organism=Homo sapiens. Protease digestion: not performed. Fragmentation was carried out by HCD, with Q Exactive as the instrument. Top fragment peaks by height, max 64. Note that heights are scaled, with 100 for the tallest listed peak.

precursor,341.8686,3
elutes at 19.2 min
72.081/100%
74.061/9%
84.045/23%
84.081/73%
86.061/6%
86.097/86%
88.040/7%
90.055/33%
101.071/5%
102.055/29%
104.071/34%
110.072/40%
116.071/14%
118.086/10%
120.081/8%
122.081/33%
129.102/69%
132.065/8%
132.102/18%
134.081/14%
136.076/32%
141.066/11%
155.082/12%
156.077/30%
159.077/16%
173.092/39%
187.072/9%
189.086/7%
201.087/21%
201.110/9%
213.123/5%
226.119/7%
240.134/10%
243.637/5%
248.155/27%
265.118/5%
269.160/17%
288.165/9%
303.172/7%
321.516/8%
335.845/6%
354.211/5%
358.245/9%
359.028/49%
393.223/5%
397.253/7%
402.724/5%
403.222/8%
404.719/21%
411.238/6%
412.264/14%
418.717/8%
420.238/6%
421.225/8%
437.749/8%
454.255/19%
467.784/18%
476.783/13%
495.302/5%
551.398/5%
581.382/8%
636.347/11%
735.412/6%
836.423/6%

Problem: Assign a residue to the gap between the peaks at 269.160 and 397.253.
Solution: With a residue mass of 128.095, lysine (K) matches the gap of 128.093.

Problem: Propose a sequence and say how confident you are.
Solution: AENKAIKHL [confident, 99%]

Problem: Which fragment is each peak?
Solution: 132.102 y1, 269.160 y2, 397.253 y3, 581.382 y5, 412.264 y7^2, 476.783 y8^2, 201.087 b2, 467.784 y8-18^2, 437.749 b8-18^2, 173.092 a2, 84.045 imm E-18, 84.081 imm K-17, 86.097 imm L/I, 102.055 imm E, 110.072 imm H

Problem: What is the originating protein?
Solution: 3-oxoacyl-[acyl-carrier-protein] synthase, mitochondrial (OXSM, Q9NWU1), residues 358 to 366.

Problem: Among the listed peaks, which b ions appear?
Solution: b2.